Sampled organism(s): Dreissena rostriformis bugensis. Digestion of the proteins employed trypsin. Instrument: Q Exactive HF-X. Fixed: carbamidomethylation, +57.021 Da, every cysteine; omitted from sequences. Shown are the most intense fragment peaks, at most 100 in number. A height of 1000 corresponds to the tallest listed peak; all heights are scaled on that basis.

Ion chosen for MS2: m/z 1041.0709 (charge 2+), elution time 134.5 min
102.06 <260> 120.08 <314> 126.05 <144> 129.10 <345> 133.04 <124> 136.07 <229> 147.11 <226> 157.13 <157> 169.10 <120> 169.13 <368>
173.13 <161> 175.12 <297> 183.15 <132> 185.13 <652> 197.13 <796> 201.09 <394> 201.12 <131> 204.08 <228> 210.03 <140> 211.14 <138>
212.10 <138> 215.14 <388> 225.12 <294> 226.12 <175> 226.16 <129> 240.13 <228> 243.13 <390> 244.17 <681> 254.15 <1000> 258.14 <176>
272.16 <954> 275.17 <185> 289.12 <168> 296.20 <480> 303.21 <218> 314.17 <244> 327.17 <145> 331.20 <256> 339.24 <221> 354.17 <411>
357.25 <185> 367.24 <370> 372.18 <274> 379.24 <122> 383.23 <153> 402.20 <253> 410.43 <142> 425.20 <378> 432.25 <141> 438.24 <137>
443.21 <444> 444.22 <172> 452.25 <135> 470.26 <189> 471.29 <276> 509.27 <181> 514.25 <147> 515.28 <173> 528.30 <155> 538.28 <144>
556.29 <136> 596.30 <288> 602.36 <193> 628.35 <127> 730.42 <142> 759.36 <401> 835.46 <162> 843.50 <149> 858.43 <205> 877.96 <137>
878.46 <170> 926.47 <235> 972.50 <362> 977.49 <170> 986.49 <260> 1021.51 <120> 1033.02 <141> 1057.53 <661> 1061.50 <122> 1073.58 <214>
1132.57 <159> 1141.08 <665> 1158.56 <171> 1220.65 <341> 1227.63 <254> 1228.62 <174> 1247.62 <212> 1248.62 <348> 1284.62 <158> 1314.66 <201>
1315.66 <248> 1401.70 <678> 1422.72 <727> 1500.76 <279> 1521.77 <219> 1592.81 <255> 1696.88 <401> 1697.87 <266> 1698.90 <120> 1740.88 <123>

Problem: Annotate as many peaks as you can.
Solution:
ion	m/z
b3-18	254.15
b3	272.16
a3	244.17
y13	1401.70
y9	1057.53
b2	185.13
internal-PVV	296.20
y6	759.36
y16	1696.88
b4-18	367.24
y1-18	129.10
y5	596.30
y14	1500.76
y8	986.49
y11	1227.63
y12 M+1	1315.66
imm. Y	136.07
y1	147.11
y7	858.43
y12	1314.66
internal-PVVSS	470.26
y2	275.17
y4	509.27
y2-17	258.14
a2	157.13
internal-PVVS	383.23
y3	438.24

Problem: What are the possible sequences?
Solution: LASLPVVSSGIAQVYSAYQK
ID confidence: almost certain, 99%

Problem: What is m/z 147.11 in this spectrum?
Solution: Peak at m/z 147.11, assigned y1: the last residue (K), charge 1+.

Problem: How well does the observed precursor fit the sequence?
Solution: Against the calculated m/z of 1041.0675, the error is +3.3 ppm.

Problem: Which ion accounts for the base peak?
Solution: m/z 254.15 is assigned as b3-18, that is, the first 3 residues (LAS), charge 1+ after loss of water.

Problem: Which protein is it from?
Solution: Perilipin (DPMN_154747, A0A9D4FMM2, Dreissena polymorpha), residues 19 to 38.